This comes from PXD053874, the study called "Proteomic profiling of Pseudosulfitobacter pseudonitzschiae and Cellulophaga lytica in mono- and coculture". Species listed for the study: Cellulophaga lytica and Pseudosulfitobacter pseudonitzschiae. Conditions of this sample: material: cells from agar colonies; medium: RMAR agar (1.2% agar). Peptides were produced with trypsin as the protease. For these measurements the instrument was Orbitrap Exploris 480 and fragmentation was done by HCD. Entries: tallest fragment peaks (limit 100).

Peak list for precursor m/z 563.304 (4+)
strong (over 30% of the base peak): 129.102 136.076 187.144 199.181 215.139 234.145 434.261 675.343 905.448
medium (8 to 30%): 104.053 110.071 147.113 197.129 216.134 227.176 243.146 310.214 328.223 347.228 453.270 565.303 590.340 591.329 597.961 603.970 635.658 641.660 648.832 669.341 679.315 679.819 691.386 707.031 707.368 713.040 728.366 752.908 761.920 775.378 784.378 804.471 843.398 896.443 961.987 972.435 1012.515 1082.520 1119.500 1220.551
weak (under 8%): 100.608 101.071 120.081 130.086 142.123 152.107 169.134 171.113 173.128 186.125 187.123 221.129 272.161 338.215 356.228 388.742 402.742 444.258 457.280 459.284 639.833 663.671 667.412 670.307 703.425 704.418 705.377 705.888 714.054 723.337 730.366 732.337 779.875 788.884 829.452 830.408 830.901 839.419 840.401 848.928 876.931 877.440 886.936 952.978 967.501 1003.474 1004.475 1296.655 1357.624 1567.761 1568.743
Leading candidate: ILTLGGKPLHTFEDYMSISK (firm)
Chemical formula: C103H164N24O30S
Calculated mass: 2249.1766 Da
Explained intensity: 76%
Cleavages seen: 17 of 19
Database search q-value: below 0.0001
Species: Cellulophaga lytica
Order not fixed by the main ion series: G6-K7, P8-L9
Peak identities: 187.14 [int LT-CO]; 905.45 [y16++]; 199.18 [a2]; 234.15 [y2]; 434.26 [y4]; 129.10 [y1-H2O]; 136.08 [immonium Y]; 215.14 [int LT]; 675.34 [y18+++]; 784.38 [y13++]; 961.99 [y17++]; 227.18 [b2]; 565.30 [y5]; 761.92 [b14++]; 972.44 [y8]; 641.66 [y17+++]; 1119.50 [y9]; 1220.55 [y10]; 896.44 [y16-H2O++]; 713.04 [y19+++]; 104.05 [immonium M]; 843.40 [y7]; 728.37 [y6]; 147.11 [y1]; 775.38 [y13-H2O++]; 216.13 [y2-H2O]; 310.21 [b3-H2O]; 347.23 [y3]; 328.22 [b3]; 1012.52 [y18++]; 110.07 [immonium H]; 679.82 [y11++ M+1]; 243.15 [int GGK]; 679.32 [y11++]; 752.91 [b14-H2O++]; 603.97 [y16+++]; 197.13 [int LT-H2O]; 120.08 [immonium F]; 186.13 [int GK]; 1567.76 [y13]; 670.31 [y11-H2O++]; 130.09 [y1-NH3]; 952.98 [y17-H2O++]; 839.42 [y14-H2O++]; 1357.62 [y11]; 877.44 [y15++ M+1]; 356.23 [int LGGK]; 272.16 [int TLG]; 171.11 [int LG]; 876.93 [y15++]